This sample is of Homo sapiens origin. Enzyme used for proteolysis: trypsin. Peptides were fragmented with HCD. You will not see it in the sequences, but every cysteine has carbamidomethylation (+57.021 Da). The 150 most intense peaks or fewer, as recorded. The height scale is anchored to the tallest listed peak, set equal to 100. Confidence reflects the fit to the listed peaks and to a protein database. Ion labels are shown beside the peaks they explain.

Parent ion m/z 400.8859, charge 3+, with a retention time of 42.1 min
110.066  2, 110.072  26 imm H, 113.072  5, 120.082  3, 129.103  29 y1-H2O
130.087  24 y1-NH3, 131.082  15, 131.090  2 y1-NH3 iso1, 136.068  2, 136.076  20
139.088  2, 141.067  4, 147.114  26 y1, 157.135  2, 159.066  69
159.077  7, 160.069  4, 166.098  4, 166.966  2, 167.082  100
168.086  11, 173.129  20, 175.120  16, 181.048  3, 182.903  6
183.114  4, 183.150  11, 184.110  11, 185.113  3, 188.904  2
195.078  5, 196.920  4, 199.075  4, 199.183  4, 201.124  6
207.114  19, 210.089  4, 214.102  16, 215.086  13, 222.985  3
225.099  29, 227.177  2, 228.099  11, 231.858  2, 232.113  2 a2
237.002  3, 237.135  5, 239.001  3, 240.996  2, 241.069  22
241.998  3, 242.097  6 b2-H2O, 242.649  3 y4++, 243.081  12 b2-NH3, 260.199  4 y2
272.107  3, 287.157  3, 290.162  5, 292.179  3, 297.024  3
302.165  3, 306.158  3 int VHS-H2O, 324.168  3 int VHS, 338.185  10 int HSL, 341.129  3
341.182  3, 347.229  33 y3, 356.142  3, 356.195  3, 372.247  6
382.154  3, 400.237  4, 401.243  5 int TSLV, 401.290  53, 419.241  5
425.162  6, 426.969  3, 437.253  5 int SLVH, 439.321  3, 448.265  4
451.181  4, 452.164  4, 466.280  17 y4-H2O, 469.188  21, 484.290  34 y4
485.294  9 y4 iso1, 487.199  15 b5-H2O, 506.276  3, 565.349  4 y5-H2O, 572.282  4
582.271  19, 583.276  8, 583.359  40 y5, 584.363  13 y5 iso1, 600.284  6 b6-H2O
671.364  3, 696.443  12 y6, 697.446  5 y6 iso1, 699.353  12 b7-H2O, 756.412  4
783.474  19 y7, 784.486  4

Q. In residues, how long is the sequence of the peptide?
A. 11 residues.

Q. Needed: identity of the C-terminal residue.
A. Lysine (K).

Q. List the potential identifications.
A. QMGTSLVHSLK
Confidence: 99%
Close rivals: none close

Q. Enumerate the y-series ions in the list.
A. y1, y2, y3, y4, y5, y6 and y7.